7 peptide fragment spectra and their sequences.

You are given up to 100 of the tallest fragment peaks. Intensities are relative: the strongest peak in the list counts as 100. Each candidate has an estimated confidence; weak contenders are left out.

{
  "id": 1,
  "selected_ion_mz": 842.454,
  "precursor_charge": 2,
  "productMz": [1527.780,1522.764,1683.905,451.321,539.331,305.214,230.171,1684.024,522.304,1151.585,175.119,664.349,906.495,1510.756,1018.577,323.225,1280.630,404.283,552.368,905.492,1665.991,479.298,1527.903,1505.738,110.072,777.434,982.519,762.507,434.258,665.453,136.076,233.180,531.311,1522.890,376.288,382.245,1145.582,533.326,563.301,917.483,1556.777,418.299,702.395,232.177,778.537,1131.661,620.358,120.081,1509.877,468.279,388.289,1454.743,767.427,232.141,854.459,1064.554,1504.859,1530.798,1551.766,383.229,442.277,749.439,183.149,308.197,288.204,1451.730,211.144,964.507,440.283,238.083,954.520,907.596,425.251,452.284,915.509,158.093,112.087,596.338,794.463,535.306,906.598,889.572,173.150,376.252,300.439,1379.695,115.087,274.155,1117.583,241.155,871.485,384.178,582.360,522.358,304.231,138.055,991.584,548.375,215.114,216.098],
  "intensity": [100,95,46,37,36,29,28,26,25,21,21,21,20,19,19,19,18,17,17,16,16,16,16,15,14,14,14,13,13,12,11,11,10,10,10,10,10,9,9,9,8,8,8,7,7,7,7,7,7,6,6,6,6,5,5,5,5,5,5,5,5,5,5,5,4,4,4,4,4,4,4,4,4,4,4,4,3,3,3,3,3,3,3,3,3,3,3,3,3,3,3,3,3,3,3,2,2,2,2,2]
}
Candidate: [TMTpro]-VESFSQYPPLGR
Estimated probability: 99%
Mods: a TMTpro tag on the N-terminus
Intensity explained: 31%
Cleavages seen: 10 of 11
Protein match: Elongation factor 1-alpha 2 (EEF1A2, Q05639)
Neutral mass: 1682.893 Da
Peak identities:
175.12 → y1
232.14 → y2
442.28 → y4
539.33 → y5
702.40 → y6
917.48 → y8
1064.55 → y9
1151.59 → y10
1280.63 → y11
404.28 → b1
533.33 → b2
620.36 → b3
767.43 → b4
854.46 → b5
982.52 → b6
1145.58 → b7
158.09 → y1-NH3
215.11 → y2-NH3
425.25 → y4-NH3
522.30 → y5-NH3
964.51 → b6-H2O
376.29 → a1
954.52 → a6
1117.58 → a7
1683.91 → prec
308.20 → int. PPL
112.09 → immonium R-NH3
120.08 → immonium F
136.08 → immonium Y
305.21 → cleaved tag

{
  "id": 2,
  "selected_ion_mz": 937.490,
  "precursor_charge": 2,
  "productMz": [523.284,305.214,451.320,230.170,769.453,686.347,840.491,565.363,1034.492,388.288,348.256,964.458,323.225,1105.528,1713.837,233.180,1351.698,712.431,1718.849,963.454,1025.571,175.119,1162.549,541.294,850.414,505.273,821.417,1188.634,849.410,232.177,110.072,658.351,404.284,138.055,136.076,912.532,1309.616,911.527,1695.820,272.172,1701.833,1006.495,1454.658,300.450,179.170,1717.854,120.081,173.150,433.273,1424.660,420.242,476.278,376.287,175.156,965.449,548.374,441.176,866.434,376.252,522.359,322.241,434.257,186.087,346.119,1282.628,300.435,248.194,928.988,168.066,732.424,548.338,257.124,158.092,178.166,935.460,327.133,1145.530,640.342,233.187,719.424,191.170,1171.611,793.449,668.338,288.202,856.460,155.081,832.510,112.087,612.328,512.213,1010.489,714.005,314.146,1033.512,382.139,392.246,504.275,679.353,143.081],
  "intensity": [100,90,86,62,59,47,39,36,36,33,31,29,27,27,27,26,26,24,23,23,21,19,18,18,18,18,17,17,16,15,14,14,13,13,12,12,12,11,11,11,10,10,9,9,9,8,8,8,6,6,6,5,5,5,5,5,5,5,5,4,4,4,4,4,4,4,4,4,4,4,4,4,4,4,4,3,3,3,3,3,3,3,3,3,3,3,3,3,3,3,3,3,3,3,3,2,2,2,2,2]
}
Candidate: [TMTpro]-W[Dioxidation]YYNAAGFNK[TMTpro]
Estimated probability: 90%
Mods: a TMTpro tag on the N-terminus, dioxidation on W1 and a TMTpro tag on K10
Intensity explained: 57%
Cleavages seen: 9 of 9
Protein match: Cytochrome b-c1 complex subunit 7 (UQCRB, P14927)
Neutral mass: 1872.965 Da
Peak identities:
451.32 → y1
565.36 → y2
712.43 → y3
769.45 → y4
840.49 → y5
911.53 → y6
1025.57 → y7
1188.63 → y8
1351.70 → y9
523.28 → b1
686.35 → b2
849.41 → b3
963.45 → b4
1034.49 → b5
1105.53 → b6
1162.55 → b7
1309.62 → b8
548.34 → y2-NH3
1171.61 → y8-NH3
668.34 → b2-H2O
1145.53 → b7-NH3
658.35 → a2
821.42 → a3
935.46 → a4
1006.50 → a5
143.08 → int. AA
158.09 → int. NA-CO
186.09 → int. NA
257.12 → int. NAA
314.15 → int. NAAG
327.13 → int. YY
441.18 → int. YYN
512.21 → int. YYNA
120.08 → immonium F
136.08 → immonium Y
305.21 → cleaved tag
912.53 → y6 isotope

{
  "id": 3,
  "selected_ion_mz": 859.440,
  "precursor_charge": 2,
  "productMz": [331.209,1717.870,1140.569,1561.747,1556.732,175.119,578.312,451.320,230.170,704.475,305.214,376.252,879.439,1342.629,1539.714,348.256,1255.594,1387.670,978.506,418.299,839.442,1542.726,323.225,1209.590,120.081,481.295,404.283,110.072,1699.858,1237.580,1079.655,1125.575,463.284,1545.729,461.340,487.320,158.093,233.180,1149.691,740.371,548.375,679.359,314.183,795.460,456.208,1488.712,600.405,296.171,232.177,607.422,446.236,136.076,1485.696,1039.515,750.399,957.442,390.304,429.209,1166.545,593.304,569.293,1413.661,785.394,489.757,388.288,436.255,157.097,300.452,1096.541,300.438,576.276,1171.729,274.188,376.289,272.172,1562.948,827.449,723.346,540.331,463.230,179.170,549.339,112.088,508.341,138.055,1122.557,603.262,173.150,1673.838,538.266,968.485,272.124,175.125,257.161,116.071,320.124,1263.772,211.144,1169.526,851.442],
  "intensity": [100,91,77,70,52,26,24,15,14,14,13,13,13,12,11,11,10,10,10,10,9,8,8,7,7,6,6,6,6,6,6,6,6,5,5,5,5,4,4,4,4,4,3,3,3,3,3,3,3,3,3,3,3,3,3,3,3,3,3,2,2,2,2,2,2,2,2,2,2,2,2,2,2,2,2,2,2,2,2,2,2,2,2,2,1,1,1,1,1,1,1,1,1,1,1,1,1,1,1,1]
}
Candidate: [TMTpro]-ASN[Deamidated]TAEVFFDGVR
Estimated probability: 99%
Mods: a TMTpro tag on the N-terminus and deamidation on N3
Intensity explained: 58%
Cleavages seen: 12 of 12
Protein match: Very long-chain specific acyl-CoA dehydrogenase, mitochondrial (ACADVL, P49748)
Neutral mass: 1716.865 Da
Peak identities:
175.12 → y1
274.19 → y2
331.21 → y3
446.24 → y4
593.30 → y5
740.37 → y6
839.44 → y7
968.49 → y8
1039.52 → y9
1140.57 → y10
1255.59 → y11
1342.63 → y12
376.25 → b1
463.28 → b2
578.31 → b3
679.36 → b4
750.40 → b5
879.44 → b6
978.51 → b7
1125.58 → b8
1387.67 → b10
158.09 → y1-NH3
257.16 → y2-NH3
314.18 → y3-NH3
429.21 → y4-NH3
576.28 → y5-NH3
723.35 → y6-NH3
1122.56 → y10-H2O
1237.58 → y11-H2O
348.26 → a1
851.44 → a6
1717.87 → prec
157.10 → int. GV
272.12 → int. DGV
320.12 → int. FDG
112.09 → immonium R-NH3
120.08 → immonium F
305.21 → cleaved tag

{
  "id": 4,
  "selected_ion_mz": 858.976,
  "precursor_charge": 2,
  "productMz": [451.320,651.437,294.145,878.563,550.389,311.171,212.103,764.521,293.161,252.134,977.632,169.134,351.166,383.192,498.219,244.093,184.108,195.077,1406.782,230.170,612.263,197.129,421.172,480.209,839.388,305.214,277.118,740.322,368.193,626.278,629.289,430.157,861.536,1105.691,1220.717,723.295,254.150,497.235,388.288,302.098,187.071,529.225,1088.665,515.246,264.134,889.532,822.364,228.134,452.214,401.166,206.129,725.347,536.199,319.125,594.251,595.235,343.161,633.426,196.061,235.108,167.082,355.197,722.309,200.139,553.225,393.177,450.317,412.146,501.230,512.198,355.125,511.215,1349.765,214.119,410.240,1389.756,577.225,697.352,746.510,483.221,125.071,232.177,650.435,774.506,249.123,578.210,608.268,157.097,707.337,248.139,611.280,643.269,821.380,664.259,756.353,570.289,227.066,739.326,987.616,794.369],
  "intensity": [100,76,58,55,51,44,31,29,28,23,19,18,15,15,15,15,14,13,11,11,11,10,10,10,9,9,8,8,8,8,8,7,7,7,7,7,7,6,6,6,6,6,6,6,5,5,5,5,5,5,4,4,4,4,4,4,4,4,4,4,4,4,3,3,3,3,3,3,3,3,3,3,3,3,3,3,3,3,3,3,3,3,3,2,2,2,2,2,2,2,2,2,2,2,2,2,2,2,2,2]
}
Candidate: NPVGEDQVNLTVK[TMTpro]
Estimated probability: 99%
Mods: a TMTpro tag on K13
Intensity explained: 80%
Cleavages seen: 11 of 12
Protein match: Myosin-binding protein C, cardiac-type (MYBPC3, Q14896)
Neutral mass: 1715.937 Da
Peak identities:
451.32 → y1
550.39 → y2
651.44 → y3
764.52 → y4
878.56 → y5
977.63 → y6
1105.69 → y7
1220.72 → y8
1349.77 → y9
1406.78 → y10
212.10 → b2
311.17 → b3
368.19 → b4
497.24 → b5
612.26 → b6
740.32 → b7
839.39 → b8
633.43 → y3-H2O
746.51 → y4-H2O
861.54 → y5-NH3
1088.67 → y7-NH3
1389.76 → y10-NH3
195.08 → b2-NH3
293.16 → b3-H2O
294.15 → b3-NH3
351.17 → b4-NH3
480.21 → b5-NH3
594.25 → b6-H2O
595.24 → b6-NH3
722.31 → b7-H2O
723.30 → b7-NH3
821.38 → b8-H2O
822.36 → b8-NH3
184.11 → a2
157.10 → int. VG
169.13 → int. PV-CO
187.07 → int. GE
197.13 → int. PV
200.14 → int. QV-CO
214.12 → int. VN
228.13 → int. QV
244.09 → int. DQ
254.15 → int. PVG
302.10 → int. GED
343.16 → int. DQV
383.19 → int. PVGE
401.17 → int. VGED
430.16 → int. GEDQ
498.22 → int. PVGED
626.28 → int. PVGEDQ
305.21 → cleaved tag

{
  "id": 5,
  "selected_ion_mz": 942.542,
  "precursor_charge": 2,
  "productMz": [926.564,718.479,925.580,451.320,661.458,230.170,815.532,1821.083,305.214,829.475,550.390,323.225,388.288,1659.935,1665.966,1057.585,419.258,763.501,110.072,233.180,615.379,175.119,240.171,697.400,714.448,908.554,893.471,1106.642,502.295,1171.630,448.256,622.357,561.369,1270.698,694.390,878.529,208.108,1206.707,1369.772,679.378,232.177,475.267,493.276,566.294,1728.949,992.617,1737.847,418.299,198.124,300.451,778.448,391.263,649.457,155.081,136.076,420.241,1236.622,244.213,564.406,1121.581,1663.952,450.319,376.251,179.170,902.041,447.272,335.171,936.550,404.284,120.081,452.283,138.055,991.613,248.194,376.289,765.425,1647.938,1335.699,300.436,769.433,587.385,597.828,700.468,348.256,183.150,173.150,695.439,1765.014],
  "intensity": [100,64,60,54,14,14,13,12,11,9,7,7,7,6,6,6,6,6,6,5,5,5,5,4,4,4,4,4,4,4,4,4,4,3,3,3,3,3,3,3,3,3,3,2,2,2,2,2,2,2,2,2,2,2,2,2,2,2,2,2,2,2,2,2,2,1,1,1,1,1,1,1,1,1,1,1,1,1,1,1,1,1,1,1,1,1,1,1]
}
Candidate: [TMTpro]-NM[Oxidation]IVDLDNVVK[TMTpro]
Estimated probability: 99%
Mods: a TMTpro tag on the N-terminus, oxidation on M2 and a TMTpro tag on K11
Intensity explained: 26%
Cleavages seen: 10 of 10
Protein match: MICOS complex subunit MIC60 (IMMT, Q16891)
Neutral mass: 1883.069 Da
Peak identities:
451.32 → y1
550.39 → y2
649.46 → y3
763.50 → y4
878.53 → y5
991.61 → y6
1106.64 → y7
419.26 → b1
566.29 → b2
679.38 → b3
778.45 → b4
893.47 → b5
1121.58 → b7
502.30 → b2-CH4SO
615.38 → b3-CH4SO
714.45 → b4-CH4SO
829.48 → b5-CH4SO
1057.59 → b7-CH4SO
1171.63 → b8-CH4SO
1270.70 → b9-CH4SO
1369.77 → b10-CH4SO
391.26 → a1
305.21 → cleaved tag

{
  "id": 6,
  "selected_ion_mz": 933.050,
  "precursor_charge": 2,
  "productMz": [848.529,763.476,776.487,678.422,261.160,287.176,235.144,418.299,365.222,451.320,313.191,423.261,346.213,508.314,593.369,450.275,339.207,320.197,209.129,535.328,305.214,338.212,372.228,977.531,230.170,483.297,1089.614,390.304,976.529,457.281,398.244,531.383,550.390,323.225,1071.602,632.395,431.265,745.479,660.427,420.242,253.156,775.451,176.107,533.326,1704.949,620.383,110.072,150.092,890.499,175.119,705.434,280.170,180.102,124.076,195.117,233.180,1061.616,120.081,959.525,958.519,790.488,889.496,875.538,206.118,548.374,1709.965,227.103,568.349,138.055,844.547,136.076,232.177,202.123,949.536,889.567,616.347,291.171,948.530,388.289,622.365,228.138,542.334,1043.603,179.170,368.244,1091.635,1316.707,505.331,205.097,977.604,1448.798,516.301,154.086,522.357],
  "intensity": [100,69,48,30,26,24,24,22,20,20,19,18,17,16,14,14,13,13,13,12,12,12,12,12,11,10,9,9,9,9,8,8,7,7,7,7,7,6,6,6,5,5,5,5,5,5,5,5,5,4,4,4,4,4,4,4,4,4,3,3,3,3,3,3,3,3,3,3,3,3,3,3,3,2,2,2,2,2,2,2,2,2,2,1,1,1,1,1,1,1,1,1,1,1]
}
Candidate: [TMTpro]-ILEDNSIPQ[Deamidated]VK[TMTpro]
Estimated probability: 98%
Mods: a TMTpro tag on the N-terminus, deamidation on Q9 and a TMTpro tag on K11
Intensity explained: 21%
Cleavages seen: 9 of 10
Protein match: Pyruvate dehydrogenase E1 component subunit beta, mitochondrial (PDHB, P11177)
Neutral mass: 1864.085 Da
Peak identities:
451.32 → y1
550.39 → y2
776.49 → y4
889.57 → y5
418.30 → b1
531.38 → b2
660.43 → b3
775.45 → b4
889.50 → b5
976.53 → b6
1089.61 → b7
1316.71 → y9-H2O
958.52 → b6-H2O
1071.60 → b7-H2O
390.30 → a1
948.53 → a6
1061.62 → a7
305.21 → cleaved tag
959.53 → b6-H2O isotope

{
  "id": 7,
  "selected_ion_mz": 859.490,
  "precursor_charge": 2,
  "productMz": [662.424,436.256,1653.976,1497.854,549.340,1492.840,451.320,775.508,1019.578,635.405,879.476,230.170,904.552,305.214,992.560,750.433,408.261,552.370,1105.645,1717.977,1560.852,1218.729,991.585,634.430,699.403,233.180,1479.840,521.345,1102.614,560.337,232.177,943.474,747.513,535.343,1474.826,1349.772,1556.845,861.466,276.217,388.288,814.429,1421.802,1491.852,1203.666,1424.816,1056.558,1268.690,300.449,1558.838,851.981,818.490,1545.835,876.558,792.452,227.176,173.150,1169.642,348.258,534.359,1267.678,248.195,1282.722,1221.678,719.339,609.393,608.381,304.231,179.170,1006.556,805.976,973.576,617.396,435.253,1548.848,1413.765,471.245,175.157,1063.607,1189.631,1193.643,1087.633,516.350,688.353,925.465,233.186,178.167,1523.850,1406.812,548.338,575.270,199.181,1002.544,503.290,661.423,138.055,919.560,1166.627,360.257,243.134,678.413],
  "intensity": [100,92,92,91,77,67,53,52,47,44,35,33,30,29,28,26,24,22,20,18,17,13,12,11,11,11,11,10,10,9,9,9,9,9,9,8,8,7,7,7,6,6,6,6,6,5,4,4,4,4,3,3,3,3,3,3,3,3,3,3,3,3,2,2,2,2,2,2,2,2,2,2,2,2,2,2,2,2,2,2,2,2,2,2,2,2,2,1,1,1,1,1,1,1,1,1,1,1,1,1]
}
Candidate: [TMTpro]-MLLIEDM[Oxidation]TK[TMTpro]
Estimated probability: 99%
Mods: a TMTpro tag on the N-terminus, oxidation on M7 and a TMTpro tag on K9
Intensity explained: 62%
Cleavages seen: 8 of 8
Protein match: Titin (TTN, Q8WZ42)
Neutral mass: 1716.965 Da
Peak identities:
451.32 → y1
552.37 → y2
699.40 → y3
814.43 → y4
943.47 → y5
1056.56 → y6
1169.64 → y7
1282.72 → y8
436.26 → b1
549.34 → b2
662.42 → b3
775.51 → b4
904.55 → b5
1019.58 → b6
534.36 → y2-H2O
535.34 → y2-NH3
635.41 → y3-CH4SO
750.43 → y4-CH4SO
879.48 → y5-CH4SO
925.47 → y5-H2O
992.56 → y6-CH4SO
1105.65 → y7-CH4SO
1218.73 → y8-CH4SO
1102.61 → b7-CH4SO
1203.67 → b8-CH4SO
408.26 → a1
521.35 → a2
634.43 → a3
747.51 → a4
876.56 → a5
991.59 → a6
1717.98 → prec
199.18 → int. LL-CO
227.18 → int. LL
243.13 → int. IE
471.25 → int. LIED
305.21 → cleaved tag

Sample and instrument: Species of origin: Homo sapiens. Proteins were digested with trypsin. Spectra from Q Exactive HF-X. Multiply charged fragments may be listed at their singly charged m/z, since the data were charge-deconvoluted.